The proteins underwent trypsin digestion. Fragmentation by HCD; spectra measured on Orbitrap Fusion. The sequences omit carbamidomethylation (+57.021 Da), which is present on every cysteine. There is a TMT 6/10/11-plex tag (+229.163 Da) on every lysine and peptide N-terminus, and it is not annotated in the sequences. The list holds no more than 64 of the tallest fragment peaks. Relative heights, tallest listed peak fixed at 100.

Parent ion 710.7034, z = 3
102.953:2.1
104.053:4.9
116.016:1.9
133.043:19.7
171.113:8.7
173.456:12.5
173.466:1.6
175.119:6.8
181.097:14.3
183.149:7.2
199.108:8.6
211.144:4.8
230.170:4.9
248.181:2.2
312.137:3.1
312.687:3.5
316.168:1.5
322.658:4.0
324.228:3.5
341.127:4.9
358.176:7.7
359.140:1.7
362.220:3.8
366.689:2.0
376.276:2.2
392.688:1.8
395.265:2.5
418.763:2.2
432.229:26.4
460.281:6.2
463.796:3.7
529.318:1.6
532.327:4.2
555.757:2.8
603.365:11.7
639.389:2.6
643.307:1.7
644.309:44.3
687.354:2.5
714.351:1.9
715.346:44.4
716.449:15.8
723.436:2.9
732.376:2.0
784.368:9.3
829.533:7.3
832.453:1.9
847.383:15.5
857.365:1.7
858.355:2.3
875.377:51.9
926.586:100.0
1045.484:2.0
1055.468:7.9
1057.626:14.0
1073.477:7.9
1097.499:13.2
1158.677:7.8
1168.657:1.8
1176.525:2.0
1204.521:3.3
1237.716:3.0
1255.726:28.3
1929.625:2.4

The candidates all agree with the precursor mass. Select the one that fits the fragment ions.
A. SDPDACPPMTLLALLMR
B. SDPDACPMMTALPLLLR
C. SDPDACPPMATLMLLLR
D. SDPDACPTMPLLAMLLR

D
Matched b and y ions by option: 11 for A, 7 for B, 7 for C and 17 for D.

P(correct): 0.99
Annotated peaks:
- imm. M, 104.053
- imm. C(cam), 133.043
- int. PT-28, 171.113
- y1, 175.119
- int. PT-18, 181.097
- int. PL-28, 183.149
- int. PT, 199.108
- int. PL, 211.144
- tag ion, 230.170
- int. LAM, 316.168
- int. PLL, 324.228
- int. CPT-18, 341.127
- int. CPT, 359.140
- int. PLLA, 395.265
- b2, 432.229
- y8(2+), 463.796
- y9(2+), 529.318
- y4, 532.327
- y5, 603.365
- int. PLLAML, 639.389
- b4, 644.309
- a5, 687.354
- b5, 715.346
- y6, 716.449
- y7, 829.533
- a6, 847.383
- b6-18, 857.365
- b6, 875.377
- y8, 926.586
- a8, 1045.484
- b8-18, 1055.468
- y9, 1057.626
- b8, 1073.477
- y10, 1158.677
- a9, 1176.525
- b9, 1204.521
- y11-18, 1237.716
- y11, 1255.726